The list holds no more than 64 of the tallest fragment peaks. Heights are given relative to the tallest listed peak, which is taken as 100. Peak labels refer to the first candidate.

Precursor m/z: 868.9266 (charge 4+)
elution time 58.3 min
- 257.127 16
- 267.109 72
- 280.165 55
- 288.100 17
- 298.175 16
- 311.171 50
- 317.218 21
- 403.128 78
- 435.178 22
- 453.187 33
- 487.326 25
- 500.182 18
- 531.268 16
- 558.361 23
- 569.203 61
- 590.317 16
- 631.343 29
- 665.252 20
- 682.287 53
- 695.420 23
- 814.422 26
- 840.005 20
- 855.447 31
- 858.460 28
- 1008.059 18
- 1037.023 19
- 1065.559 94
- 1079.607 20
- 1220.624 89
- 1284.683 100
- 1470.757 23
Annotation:
317.218: y3+
487.326: y5+
558.361: y6+
695.420: y7+
1079.607: y10+
1037.023: y18++
1065.559: y19++
1220.624: y22++
288.100: b2+
403.128: b3+
500.182: b4+
569.203: b5-H2O+
682.287: b6-H2O+
280.165: int PSL-H2O
298.175: int PSL
311.171: int PNV
631.343: int PSLLGY
Putative peptide: (ac)-MNDPSLLGYPNVGPQQQQQQQQQQHAGLLGK
P(correct): 90%
Mods: acetylation on the N-terminus
Molecular formula: C148H234N46O49S
Monoisotopic mass: 3471.6953 Da
Error: -5.2 ppm
Matched intensity: 61%
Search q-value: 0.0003
Protein: CCR4-Not complex 3'-5'-exoribonuclease subunit Ccr4 (CCR4, P31384)
Residues: 1-31
Species: Saccharomyces cerevisiae
Precursor neutral mass: 3471.677 Da
Stretches of unproven order: M1-N2, S5-Y9, P10-V12, P14-Q21, G27-L28, L29-K31

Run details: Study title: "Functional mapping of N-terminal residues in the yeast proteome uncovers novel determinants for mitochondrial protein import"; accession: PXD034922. The sample was prepared from Saccharomyces cerevisiae. Sample details: strain: BY4741; material: cells; genotype: ARD1-protein A tagged; treatment: bait Ard1p (NatA); extract: IgG affinity purification of translating ribosomes (sel-TRAP). Digestion of the proteins employed trypsin. MS/MS on Q Exactive, fragmentation by HCD.